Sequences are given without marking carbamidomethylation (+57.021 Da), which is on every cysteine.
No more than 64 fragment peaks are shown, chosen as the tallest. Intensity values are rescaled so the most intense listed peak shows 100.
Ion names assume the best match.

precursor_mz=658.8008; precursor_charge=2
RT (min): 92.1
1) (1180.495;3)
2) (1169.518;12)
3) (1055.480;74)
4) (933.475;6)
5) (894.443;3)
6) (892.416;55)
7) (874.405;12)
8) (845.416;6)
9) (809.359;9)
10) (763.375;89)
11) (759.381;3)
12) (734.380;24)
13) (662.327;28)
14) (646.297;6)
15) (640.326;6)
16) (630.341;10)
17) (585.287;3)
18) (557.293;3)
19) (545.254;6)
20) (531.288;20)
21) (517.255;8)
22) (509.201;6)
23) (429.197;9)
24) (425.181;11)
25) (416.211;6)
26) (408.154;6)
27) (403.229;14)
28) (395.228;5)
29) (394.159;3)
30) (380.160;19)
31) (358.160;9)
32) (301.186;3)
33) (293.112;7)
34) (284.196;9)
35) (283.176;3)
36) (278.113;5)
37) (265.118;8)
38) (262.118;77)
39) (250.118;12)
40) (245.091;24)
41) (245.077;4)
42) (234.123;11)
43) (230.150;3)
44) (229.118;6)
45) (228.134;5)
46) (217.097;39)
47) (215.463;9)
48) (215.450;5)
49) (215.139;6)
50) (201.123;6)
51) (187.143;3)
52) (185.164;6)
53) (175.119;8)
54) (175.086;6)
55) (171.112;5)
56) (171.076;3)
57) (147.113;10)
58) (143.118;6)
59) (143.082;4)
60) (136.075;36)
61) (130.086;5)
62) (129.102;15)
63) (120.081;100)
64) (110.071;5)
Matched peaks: 120.081: Imm-F, 136.075: Imm-Y, 229.118: y2-H2O, 234.123: a2, 245.091: b2-NH3, 250.118: internal-NY-CO, 262.118: b2, 265.118: internal-YE-CO, 278.113: internal-NY, 293.112: internal-YE, 394.159: internal-YET, 403.229: y3, 408.154: b3-NH3, 425.181: b3, 517.255: internal-TMQR, 531.288: y4, 662.327: y5, 763.375: y6, 874.405: y7-H2O, 892.416: y7, 1055.480: y8, 1169.518: y9
Match: FNYETMQRID, 0.99
Mods: none
Molecular formula: C57H85N15O19S
Calculated mass: 1315.5867 Da
Precursor error: +0.3 ppm
Bonds covered: 7 of 9
Stretches of unproven order: R8-D10

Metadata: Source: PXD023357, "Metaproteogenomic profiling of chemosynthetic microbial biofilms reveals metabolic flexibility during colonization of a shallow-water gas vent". Experimental condition: organism: microbial mat metagenome (Epsilon- and Gammaproteobacteria); material: filamentous microbial biofilm; setting: shallow-water marine gas vent, about 3 m depth; extract: total protein, Laemmli buffer and urea, in-gel trypsin digest; method: label-free nanoLC-MS/MS, C18, Q Exactive HF, data-dependent acquisition. Protease: trypsin.